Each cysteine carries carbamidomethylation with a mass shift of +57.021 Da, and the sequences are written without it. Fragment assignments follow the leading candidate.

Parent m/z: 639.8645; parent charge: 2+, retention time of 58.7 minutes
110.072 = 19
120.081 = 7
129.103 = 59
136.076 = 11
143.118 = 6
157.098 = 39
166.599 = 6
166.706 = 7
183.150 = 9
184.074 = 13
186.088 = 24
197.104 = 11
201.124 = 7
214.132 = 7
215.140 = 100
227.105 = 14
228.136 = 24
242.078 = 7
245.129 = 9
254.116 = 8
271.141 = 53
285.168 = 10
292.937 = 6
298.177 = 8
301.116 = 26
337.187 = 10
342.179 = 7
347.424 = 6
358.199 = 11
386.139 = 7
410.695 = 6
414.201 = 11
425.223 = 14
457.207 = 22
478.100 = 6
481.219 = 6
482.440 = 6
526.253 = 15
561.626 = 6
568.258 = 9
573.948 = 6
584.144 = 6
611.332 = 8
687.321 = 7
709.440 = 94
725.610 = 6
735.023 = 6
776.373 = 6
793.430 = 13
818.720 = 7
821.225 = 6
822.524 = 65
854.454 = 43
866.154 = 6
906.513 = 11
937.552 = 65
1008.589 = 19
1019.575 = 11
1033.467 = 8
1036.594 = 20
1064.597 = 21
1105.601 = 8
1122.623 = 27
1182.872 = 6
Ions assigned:
215.140: y2
709.440: y7
822.524: y8
937.552: y9
1008.589: y10
1122.623: y11
157.098: b1
271.141: b2
342.179: b3
457.207: b4
854.454: b8
1064.597: b10
1105.601: y11-NH3
254.116: b2-NH3
129.103: a1
1036.594: a10
186.088: int NA
214.132: int GR
285.168: int AGR
301.116: int NAD
414.201: int NADI
Possible identities:
1) (carb)-INADIAGRPLPV | 99%
Modified residues: carbamylation on the N-terminus | Monoisotopic mass: 1277.7092 Da | Precursor mass error: +4.1 ppm | Explained intensity: 66% | From protein: Titin (TTN, Q8WZ42) | Measured neutral mass: 1277.714 Da

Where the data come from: Source species: Homo sapiens. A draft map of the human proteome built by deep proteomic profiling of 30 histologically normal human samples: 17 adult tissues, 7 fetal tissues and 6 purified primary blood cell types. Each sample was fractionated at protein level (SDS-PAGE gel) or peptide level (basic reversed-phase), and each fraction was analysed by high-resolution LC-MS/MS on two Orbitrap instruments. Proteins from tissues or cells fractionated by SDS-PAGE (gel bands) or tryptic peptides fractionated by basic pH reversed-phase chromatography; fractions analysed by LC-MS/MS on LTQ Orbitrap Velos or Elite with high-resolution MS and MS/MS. Conditions of this sample: clinical group: histologically normal; time: adult; material: heart; extract: basic reversed-phase peptide fractionation; method: basic reversed-phase fractionation, LTQ Orbitrap Velos; fraction: 13. The technique used to fragment the peptides was HCD.